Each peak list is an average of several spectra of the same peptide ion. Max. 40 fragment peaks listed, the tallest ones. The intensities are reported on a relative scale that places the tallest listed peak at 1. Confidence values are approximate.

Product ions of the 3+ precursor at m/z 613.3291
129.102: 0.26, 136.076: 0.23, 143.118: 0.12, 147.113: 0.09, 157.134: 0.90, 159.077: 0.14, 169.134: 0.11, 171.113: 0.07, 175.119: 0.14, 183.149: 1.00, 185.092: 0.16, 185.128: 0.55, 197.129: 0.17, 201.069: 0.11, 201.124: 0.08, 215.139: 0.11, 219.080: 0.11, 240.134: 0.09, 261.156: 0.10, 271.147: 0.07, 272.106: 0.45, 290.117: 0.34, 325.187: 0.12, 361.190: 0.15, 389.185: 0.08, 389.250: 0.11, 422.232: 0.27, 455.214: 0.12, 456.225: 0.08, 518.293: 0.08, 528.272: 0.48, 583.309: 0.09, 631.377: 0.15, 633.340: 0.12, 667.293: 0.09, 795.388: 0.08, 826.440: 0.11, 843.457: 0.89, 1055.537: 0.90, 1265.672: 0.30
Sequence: ALMSAVPIPDPDLEKNK (99%)
Elemental formula: C81H136N20O26S
Order taken from the database: A1-L2, M3-V6, P7-I8, P9-D10, P11-D12
Fragment assignments:
m/z 129.102: y1-H2O
m/z 143.118: int(AV-CO)
m/z 147.113: y1
m/z 157.134: a2
m/z 159.077: int(SA)
m/z 169.134: int(VP-CO)
m/z 171.113: int(AV)
m/z 185.128: b2
m/z 197.129: int(VP)
m/z 201.069: int(MS-H2O)
m/z 219.080: int(MS)
m/z 261.156: y2
m/z 272.106: int(MSA-H2O)
m/z 290.117: int(MSA)
m/z 389.185: int(MSAV)
m/z 389.250: y3
m/z 422.232: y7(2+)
m/z 455.214: int(PDLE)
m/z 456.225: b5-H2O
m/z 518.293: y4
m/z 528.272: y9(2+)
m/z 583.309: int(PDLEK)
m/z 631.377: y5
m/z 633.340: y11(2+)
m/z 667.293: int(PDPDLE)
m/z 843.457: y7
m/z 1055.537: y9
m/z 1265.672: y11

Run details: Sample organism: Escherichia coli. Peptides were fragmented with HCD.